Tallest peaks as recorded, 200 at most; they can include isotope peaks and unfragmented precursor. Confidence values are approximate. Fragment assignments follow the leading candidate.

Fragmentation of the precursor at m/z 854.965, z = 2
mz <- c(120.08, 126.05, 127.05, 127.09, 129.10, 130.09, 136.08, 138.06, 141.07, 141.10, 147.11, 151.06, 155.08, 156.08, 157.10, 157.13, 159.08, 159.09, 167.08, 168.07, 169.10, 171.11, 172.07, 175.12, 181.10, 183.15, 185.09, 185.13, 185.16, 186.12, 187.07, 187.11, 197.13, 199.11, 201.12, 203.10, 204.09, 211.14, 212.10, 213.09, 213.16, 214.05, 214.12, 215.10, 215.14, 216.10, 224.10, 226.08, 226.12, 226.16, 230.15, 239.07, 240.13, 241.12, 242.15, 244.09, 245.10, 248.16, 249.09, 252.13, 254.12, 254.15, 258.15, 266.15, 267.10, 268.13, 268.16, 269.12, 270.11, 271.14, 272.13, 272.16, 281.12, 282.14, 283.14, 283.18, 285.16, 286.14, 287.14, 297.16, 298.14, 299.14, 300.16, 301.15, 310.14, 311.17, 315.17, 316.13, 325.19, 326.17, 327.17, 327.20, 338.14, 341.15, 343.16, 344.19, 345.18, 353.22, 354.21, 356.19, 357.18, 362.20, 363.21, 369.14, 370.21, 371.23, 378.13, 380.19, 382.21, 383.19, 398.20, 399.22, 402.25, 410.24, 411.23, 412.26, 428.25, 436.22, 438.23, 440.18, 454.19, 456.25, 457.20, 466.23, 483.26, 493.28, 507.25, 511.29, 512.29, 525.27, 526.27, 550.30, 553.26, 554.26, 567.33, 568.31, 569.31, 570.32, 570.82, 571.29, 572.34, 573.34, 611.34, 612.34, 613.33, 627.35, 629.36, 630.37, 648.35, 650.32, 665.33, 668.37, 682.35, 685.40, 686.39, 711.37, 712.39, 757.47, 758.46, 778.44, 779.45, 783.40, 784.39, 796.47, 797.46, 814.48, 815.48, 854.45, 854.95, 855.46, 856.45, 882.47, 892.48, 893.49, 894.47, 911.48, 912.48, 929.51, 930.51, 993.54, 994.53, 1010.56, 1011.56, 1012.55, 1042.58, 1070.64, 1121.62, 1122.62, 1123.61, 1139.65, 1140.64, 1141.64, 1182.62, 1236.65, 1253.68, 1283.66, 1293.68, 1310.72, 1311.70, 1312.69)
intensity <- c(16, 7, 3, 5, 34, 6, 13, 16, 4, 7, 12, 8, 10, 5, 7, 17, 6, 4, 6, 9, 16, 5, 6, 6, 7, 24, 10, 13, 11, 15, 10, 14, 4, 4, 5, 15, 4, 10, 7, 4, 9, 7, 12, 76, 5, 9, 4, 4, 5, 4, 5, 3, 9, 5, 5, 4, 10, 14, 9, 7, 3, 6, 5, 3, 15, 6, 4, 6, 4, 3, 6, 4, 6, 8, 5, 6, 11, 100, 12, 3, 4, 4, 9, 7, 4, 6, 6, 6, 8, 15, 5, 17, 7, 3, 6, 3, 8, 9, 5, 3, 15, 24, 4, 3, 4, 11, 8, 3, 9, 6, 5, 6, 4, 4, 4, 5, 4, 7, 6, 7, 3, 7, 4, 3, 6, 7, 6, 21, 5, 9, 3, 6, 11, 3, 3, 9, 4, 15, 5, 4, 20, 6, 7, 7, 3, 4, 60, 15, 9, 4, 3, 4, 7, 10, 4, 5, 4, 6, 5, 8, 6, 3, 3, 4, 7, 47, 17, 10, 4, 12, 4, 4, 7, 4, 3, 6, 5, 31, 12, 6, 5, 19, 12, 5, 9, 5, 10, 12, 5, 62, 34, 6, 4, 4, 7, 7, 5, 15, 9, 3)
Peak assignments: {"147.11": "y1+", "248.16": "y2+", "362.20": "y3+", "572.34": "y5+", "629.36": "y6+", "757.47": "y7+", "814.48": "y8+", "929.51": "y9+", "1042.58": "y10+", "1139.65": "y11+", "570.32": "y11++", "1253.68": "y12+", "627.35": "y12++", "1310.72": "y13+", "712.39": "y14++", "215.10": "b2+", "286.14": "b3+", "399.22": "b4+", "456.25": "b5+", "129.10": "y1-H2O+", "130.09": "y1-NH3+", "230.15": "y2-H2O+", "344.19": "y3-H2O+", "345.18": "y3-NH3+", "611.34": "y6-H2O+", "612.34": "y6-NH3+", "796.47": "y8-H2O+", "797.46": "y8-NH3+", "911.48": "y9-H2O+", "912.48": "y9-NH3+", "1121.62": "y11-H2O+", "1122.62": "y11-NH3+", "1236.65": "y12-NH3+", "1293.68": "y13-NH3+", "268.13": "b3-H2O+", "438.23": "b5-H2O+", "553.26": "b6-NH3+", "187.11": "a2+", "258.15": "a3+", "371.23": "a4+", "428.25": "a5+", "127.09": "int GP-CO", "155.08": "int GP", "157.13": "int AL-CO", "159.08": "int DA-CO", "171.11": "int LG", "172.07": "int GN", "183.15": "int PI-CO", "185.13": "int AL", "186.12": "int GK", "187.07": "int DA", "211.14": "int PI", "212.10": "int NP", "242.15": "int ALG", "268.16": "int GPI", "269.12": "int GNP", "283.18": "int KGP", "285.16": "int LGN", "300.16": "int DAL", "301.15": "int DGK", "325.19": "int NPI", "326.17": "int PID", "356.19": "int ALGN", "357.18": "int DALG", "382.21": "int LGNP", "383.19": "int PIDG", "511.29": "int PIDGK", "568.31": "int PIDGKG", "216.10": "b2+ isotope", "287.14": "b3+ isotope", "363.21": "y3+ isotope", "512.29": "int PIDGK isotope", "569.31": "int PIDGKG isotope", "570.82": "y11++ isotope", "573.34": "y5+ isotope", "630.37": "y6+ isotope", "815.48": "y8+ isotope", "930.51": "y9+ isotope", "1123.61": "y11-NH3+ isotope", "1140.64": "y11+ isotope", "1141.64": "y11+ 2nd isotope"}
Likeliest peptide: VDALGNPIDGKGPINTK
Confidence: secure
Lower-ranked matches: nothing close
Calculated mass: 1707.9155 Da | Share of listed intensity explained: 59% | Backbone bonds with an ion: 14 of 16 | Precursor neutral mass: 1707.915 Da | Peptide ends: one end was not made by the enzyme | Order taken from the database: V1-D2, P13-I14

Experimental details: The sample: material: conidial surface peptides (trypsin shaving); medium: potato dextrose agar. The digestion used trypsin. The instrument used was Q Exactive HF.